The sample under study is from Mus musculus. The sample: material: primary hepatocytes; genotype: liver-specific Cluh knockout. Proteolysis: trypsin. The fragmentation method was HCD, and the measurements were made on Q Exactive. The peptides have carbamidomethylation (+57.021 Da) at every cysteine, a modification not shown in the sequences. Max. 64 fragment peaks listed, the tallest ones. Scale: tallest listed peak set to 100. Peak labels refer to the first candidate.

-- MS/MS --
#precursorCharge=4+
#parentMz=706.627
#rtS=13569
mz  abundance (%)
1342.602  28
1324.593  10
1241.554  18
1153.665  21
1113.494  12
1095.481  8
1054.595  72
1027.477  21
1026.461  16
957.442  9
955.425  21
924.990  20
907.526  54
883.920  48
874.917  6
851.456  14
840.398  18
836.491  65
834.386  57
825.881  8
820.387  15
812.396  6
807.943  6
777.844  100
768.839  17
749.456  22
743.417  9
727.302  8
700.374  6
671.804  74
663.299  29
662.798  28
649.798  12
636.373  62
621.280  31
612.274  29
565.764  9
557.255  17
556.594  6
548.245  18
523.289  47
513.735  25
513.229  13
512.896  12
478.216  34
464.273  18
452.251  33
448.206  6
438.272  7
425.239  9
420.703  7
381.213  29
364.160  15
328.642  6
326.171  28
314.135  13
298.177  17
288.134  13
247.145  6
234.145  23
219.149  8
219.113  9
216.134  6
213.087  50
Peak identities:
743.42: y13(2+)
807.94: y14(2+)
851.46: y15(2+)
924.99: y16(2+)
464.27: y8-NH3(2+)
Assignment: TLVSTVGSMVFSEGEAQRLIEILSEK - 0.60